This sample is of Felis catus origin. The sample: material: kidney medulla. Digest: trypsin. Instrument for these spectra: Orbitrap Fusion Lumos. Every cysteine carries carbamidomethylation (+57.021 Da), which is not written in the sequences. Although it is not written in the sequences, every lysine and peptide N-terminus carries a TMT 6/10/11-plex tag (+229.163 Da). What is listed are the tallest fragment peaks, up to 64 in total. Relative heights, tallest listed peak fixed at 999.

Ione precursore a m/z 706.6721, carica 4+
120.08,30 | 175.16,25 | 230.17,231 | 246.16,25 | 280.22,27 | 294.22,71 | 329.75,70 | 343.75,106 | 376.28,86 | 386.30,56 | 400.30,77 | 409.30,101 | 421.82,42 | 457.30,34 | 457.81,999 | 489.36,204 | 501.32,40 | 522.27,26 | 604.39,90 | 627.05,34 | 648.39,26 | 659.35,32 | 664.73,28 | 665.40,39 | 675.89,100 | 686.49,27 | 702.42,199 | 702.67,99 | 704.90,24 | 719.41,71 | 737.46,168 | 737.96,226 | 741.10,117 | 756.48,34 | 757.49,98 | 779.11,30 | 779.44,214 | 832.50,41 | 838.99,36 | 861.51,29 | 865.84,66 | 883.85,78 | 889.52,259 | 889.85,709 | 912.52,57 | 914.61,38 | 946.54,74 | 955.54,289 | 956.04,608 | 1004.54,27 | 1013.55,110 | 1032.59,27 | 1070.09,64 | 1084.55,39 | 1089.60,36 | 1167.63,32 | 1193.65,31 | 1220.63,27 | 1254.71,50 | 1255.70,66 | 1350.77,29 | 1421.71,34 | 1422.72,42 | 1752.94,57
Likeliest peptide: KVLN(+0.98)SFSDGLKNIDDLK
Confidence: 0.99
Modifications: deamidation on N4; Molecular formula: C116[13C]16H219N25[15N]4O37; Mass error: +1.0 ppm; Bond coverage: 12 of 16; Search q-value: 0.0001; Stretches of unproven order: F6-D8, G9-K11
Annotation:
120.08,30 "imm(F)" | 175.16,25 "?" | 230.17,231 "tag ion" | 246.16,25 "?" | 280.22,27 "?" | 294.22,71 "b1++" | 329.75,70 "?" | 343.75,106 "b2++" | 376.28,86 "y1" | 386.30,56 "?" | 400.30,77 "b3++" | 409.30,101 "?" | 421.82,42 "?" | 457.30,34 "?" | 457.81,999 "b4++" | 489.36,204 "y2" | 501.32,40 "b5++" | 522.27,26 "?" | 604.39,90 "y3" | 627.05,34 "?" | 648.39,26 "?" | 659.35,32 "?" | 664.73,28 "b12+++" | 665.40,39 "?" | 675.89,100 "b8++" | 686.49,27 "b2" | 702.42,199 "b13+++" | 702.67,99 "?" | 704.90,24 "?" | 719.41,71 "y4" | 737.46,168 "y9++" | 737.96,226 "y9++ M+1" | 741.10,117 "?" | 756.48,34 "?" | 757.49,98 "?" | 779.11,30 "b15+++" | 779.44,214 "?" | 832.50,41 "y5" | 838.99,36 "?" | 861.51,29 "?" | 865.84,66 "?" | 883.85,78 "?" | 889.52,259 "?" | 889.85,709 "?" | 912.52,57 "?" | 914.61,38 "b4" | 946.54,74 "y6" | 955.54,289 "y13++" | 956.04,608 "y13++ M+1" | 1004.54,27 "y14-NH3++" | 1013.55,110 "?" | 1032.59,27 "?" | 1070.09,64 "?" | 1084.55,39 "?" | 1089.60,36 "?" | 1167.63,32 "?" | 1193.65,31 "?" | 1220.63,27 "?" | 1254.71,50 "?" | 1255.70,66 "?" | 1350.77,29 "b8" | 1421.71,34 "?" | 1422.72,42 "?" | 1752.94,57 "?"